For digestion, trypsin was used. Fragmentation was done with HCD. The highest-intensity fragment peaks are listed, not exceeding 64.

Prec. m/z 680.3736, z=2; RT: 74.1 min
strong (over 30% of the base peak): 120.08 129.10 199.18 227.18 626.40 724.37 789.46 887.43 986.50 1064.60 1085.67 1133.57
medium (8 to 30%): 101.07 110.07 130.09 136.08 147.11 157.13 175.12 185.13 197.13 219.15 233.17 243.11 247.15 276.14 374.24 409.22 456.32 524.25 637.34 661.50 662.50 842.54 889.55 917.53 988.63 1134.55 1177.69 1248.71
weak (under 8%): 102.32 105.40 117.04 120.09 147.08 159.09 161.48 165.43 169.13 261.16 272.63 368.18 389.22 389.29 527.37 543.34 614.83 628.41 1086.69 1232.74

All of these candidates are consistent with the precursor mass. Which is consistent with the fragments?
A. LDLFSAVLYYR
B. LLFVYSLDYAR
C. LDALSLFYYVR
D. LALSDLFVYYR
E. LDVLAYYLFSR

Select B (LLFVYSLDYAR). Series b and y, matched ions: 1 for A, 10 for B, 1 for C, 2 for D and 2 for E.

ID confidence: 99%
Annotated peaks:
120.08	Imm-F
136.08	Imm-Y
175.12	y(1)
199.18	a(2)
219.15	FV-CO internal
227.18	b(2)
233.17	LF-CO internal
247.15	FV internal
261.16	LF internal
374.24	b(3)
409.22	y(3)
524.25	y(4)
637.34	y(5)
724.37	y(6)
887.43	y(7)
986.50	y(8)
1133.57	y(9)